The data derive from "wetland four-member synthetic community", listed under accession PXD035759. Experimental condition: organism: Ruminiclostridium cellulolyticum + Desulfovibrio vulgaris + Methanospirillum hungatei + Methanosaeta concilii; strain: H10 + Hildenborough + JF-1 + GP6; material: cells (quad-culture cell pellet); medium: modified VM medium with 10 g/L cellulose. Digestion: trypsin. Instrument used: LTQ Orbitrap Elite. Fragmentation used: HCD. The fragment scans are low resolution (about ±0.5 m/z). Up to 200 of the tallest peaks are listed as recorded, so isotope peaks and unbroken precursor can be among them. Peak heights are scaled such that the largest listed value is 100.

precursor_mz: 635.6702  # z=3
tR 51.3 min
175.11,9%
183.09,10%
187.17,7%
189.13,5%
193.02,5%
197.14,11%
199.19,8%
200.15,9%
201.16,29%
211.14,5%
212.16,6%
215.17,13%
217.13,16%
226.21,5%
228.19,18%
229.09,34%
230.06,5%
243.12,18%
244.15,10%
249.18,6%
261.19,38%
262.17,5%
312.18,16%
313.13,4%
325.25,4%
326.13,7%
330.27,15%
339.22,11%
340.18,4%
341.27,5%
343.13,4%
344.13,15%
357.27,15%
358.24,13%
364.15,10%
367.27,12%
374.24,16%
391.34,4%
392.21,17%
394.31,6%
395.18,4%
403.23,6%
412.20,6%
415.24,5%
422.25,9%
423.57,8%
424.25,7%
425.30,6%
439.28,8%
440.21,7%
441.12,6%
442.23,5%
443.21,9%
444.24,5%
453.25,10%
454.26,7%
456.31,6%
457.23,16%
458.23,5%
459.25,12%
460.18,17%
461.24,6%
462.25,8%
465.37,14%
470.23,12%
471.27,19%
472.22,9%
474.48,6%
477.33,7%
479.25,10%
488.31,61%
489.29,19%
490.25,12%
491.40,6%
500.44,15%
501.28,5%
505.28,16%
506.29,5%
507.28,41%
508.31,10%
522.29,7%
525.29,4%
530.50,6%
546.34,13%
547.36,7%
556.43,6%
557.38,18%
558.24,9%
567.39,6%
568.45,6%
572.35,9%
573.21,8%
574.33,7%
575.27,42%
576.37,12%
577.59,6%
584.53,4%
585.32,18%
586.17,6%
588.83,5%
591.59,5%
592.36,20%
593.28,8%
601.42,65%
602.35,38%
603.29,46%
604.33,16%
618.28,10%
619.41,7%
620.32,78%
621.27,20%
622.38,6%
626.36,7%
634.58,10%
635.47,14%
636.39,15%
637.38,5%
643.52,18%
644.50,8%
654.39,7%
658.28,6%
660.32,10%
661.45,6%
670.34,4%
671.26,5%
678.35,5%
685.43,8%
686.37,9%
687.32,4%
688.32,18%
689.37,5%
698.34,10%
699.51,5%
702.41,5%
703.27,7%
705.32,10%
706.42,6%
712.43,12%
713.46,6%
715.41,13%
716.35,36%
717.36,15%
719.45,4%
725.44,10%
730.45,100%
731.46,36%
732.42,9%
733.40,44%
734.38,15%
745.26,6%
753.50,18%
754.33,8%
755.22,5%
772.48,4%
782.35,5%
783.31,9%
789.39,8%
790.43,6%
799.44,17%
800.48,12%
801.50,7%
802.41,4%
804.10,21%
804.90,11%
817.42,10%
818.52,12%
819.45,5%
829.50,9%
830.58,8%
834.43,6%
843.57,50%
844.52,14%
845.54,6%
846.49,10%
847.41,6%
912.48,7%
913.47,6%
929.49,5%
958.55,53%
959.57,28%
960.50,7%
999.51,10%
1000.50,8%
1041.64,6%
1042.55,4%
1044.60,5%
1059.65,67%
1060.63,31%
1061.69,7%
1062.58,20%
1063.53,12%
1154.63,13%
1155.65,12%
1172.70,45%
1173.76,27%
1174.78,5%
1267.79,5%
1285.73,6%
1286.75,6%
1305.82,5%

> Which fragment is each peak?
y2 (261.19); y3 (374.24); y4 (488.31); y5 (601.42); y6 (730.45); y7 (843.57); y8 (958.55); y9 (1059.65); y10 (1172.70); y11 (1285.73); y11++ (643.52); b2 (229.09); b4 (343.13); b5 (457.23); b6 (620.32); b7 (733.40); b8 (846.49); b10 (1062.58); y3-NH3 (357.27); y6-H2O (712.43); b2-H2O (211.14); b5-H2O (439.28); b6-NH3 (603.29); b7-H2O (715.41); a2 (201.16); a6 (592.36); b5 isotope (458.23); y4 isotope (489.29); b6-NH3 isotope (604.33); b6 isotope (621.27); y6 isotope (731.46); b7 isotope (734.38); y7 isotope (844.52); b8 isotope (847.41); y8 isotope (959.57); y9 isotope (1060.63); b10 isotope (1063.53); y10 isotope (1173.76)

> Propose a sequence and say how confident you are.
IDGGNYILTDIEININK
Probability correct: 0.99
Other candidates: none

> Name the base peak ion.
The peak at m/z 730.45 is y6: the last 6 residues (EININK), charge 1+.

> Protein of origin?
SLH domain-containing protein (Ccel_3398, B8I1Q1, Ruminiclostridium cellulolyticum), residues 362 to 378.